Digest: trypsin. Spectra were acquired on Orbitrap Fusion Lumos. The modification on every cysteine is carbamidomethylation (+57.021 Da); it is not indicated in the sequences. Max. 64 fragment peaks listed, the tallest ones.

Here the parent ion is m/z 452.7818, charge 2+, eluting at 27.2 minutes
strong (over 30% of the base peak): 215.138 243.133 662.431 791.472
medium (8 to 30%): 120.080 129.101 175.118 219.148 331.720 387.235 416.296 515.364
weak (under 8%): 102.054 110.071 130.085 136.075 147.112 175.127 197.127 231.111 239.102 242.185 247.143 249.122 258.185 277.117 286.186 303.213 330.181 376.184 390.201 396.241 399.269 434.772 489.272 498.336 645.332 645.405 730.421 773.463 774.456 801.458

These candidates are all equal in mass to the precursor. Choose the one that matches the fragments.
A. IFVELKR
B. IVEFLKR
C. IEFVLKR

Choice C (IEFVLKR). Matched b and y ions stand at 6 for A, 6 for B and 12 for C.

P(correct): 99%
Assigned peaks: 102.054 (imm(E)), 120.080 (imm(F)), 175.118 (y(1)), 215.138 (a(2)), 219.148 (internal-FV-CO), 242.185 (internal-LK), 243.133 (b(2)), 247.143 (internal-FV), 249.122 (internal-EF-CO), 258.185 (y(4)++), 277.117 (internal-EF), 286.186 (y(2)-NH3), 303.213 (y(2)), 331.720 (y(5)++), 376.184 (internal-EFV), 387.235 (y(6)-H2O++), 390.201 (b(3)), 396.241 (y(6)++), 399.269 (y(3)-NH3), 416.296 (y(3)), 489.272 (b(4)), 498.336 (y(4)-NH3), 515.364 (y(4)), 645.405 (y(5)-NH3), 662.431 (y(5)), 773.463 (y(6)-H2O), 791.472 (y(6))